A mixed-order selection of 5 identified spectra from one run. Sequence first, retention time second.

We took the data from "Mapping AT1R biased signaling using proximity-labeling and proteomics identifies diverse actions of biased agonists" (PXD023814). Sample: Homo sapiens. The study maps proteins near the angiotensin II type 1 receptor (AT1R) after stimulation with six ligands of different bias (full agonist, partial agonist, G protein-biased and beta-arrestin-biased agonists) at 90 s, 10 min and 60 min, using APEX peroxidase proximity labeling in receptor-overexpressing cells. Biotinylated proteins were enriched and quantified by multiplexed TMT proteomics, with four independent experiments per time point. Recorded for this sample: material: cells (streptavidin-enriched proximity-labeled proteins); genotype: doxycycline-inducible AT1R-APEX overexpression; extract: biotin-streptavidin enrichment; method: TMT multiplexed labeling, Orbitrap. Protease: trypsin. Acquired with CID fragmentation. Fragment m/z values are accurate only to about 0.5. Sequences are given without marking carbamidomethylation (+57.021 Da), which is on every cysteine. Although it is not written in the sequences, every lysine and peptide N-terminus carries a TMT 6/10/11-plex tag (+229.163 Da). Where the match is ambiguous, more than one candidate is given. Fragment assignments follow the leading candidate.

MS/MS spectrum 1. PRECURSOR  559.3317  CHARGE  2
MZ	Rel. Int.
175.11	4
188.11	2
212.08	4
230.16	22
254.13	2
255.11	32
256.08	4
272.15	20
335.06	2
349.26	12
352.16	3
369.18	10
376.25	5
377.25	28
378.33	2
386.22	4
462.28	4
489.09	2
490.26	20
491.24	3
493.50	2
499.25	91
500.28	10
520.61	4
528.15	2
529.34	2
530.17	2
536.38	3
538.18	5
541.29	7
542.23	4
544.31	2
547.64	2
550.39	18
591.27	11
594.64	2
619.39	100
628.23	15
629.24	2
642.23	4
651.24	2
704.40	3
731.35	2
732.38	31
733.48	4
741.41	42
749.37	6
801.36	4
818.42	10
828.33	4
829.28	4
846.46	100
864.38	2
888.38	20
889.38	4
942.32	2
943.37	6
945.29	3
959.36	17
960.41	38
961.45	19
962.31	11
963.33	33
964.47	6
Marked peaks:
- 175.11: y1
- 254.13: y2-H2O
- 255.11: y2-NH3
- 272.15: y2
- 349.26: a1
- 369.18: y3-NH3
- 377.25: b1
- 378.33: b1 isotope
- 386.22: y3
- 462.28: a2
- 490.26: b2
- 491.24: b2 isotope
- 499.25: y4
- 500.28: y4 isotope
- 550.39: precursor-H2O++
- 591.27: a3
- 619.39: b3
- 628.23: y5
- 629.24: y5 isotope
- 704.40: a4
- 732.38: b4
- 733.48: b4 isotope
- 741.41: y6
- 818.42: a5
- 846.46: b5
- 943.37: b6
Best hit: FLELNPR (confidence 99%)
Recorded at 45.9 min

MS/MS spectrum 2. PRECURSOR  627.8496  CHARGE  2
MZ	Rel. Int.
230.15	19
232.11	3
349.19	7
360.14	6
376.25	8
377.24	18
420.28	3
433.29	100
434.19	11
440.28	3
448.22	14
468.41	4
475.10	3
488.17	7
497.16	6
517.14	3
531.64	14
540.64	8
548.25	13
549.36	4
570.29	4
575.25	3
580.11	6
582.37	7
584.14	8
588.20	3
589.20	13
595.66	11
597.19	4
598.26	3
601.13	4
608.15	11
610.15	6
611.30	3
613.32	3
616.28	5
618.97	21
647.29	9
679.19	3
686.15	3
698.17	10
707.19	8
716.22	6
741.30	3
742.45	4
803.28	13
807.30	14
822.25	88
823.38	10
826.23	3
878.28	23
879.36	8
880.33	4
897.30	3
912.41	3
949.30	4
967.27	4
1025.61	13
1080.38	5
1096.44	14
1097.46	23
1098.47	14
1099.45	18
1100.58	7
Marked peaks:
- 349.19: a1
- 376.25: y1
- 377.24: b1
- 420.28: a2
- 433.29: y2
- 434.19: y2 isotope
- 448.22: b2
- 548.25: y3
- 549.36: y3 isotope
- 580.11: a3
- 608.15: b3
- 618.97: precursor-H2O++
- 647.29: y4
- 707.19: b4
- 807.30: y5
- 822.25: b5
- 823.38: b5 isotope
- 878.28: y6
Best hit: FACVDGK (confidence 99%)
Recorded at 27.7 min

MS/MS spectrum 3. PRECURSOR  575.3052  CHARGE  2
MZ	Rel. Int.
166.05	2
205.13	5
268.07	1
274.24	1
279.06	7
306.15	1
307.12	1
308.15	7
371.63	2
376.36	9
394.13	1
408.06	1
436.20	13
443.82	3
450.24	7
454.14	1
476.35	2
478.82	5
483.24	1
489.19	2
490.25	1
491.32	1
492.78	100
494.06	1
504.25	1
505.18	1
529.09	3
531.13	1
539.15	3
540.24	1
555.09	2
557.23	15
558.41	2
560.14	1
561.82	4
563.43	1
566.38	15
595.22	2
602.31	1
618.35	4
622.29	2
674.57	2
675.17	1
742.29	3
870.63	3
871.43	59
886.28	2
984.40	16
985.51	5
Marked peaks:
- 166.05: y1
- 279.06: y2
- 566.38: precursor-H2O++
- 595.22: b3
- 742.29: b4
- 871.43: b5
- 984.40: b6
- 985.51: b6 isotope
Best hit: TTYFEIF (confidence 95%)
Recorded at 77.4 min

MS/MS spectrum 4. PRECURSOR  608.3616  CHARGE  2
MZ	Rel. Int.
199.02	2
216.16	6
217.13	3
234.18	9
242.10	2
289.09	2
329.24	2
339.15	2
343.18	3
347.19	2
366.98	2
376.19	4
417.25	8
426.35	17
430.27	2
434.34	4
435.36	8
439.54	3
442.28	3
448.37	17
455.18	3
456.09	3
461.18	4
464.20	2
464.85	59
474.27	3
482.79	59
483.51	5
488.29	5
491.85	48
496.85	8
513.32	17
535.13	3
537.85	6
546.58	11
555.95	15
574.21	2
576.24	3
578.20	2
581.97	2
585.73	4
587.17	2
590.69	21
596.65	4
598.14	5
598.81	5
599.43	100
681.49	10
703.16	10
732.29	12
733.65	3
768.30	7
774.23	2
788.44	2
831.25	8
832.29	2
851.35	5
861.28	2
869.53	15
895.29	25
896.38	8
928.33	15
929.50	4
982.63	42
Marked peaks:
- 216.16: y2-H2O
- 234.18: y2
- 347.19: y3
- 442.28: b2
- 448.37: y4
- 513.32: b3
- 599.43: precursor-H2O++
- 681.49: b5
- 703.16: y7
- 869.53: b7
- 982.63: b8
Best hit: VLAPASTLQS (confidence 99%)
Recorded at 40.3 min

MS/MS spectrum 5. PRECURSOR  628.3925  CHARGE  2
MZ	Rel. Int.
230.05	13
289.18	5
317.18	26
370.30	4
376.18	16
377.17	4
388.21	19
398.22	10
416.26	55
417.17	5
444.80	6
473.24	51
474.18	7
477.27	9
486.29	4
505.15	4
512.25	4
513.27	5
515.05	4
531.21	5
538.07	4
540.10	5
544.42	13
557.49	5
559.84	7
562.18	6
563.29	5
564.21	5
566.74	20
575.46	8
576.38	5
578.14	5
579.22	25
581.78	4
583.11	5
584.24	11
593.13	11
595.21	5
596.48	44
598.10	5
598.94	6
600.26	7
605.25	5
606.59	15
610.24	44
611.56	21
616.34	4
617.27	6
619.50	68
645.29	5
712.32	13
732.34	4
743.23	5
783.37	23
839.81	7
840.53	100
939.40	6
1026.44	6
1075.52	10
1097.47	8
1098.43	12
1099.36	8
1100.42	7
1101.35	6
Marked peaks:
- 289.18: a1
- 317.18: b1
- 376.18: y1
- 377.17: y1 isotope
- 388.21: a2
- 398.22: b2-H2O
- 416.26: b2
- 417.17: b2 isotope
- 473.24: y2
- 474.18: y2 isotope
- 513.27: b3
- 544.42: y3
- 584.24: b4
- 619.50: precursor-H2O++
- 712.32: b5
- 783.37: b6
- 840.53: y6
Best hit: SVPAQAPK (confidence 99%)
Recorded at 16.5 min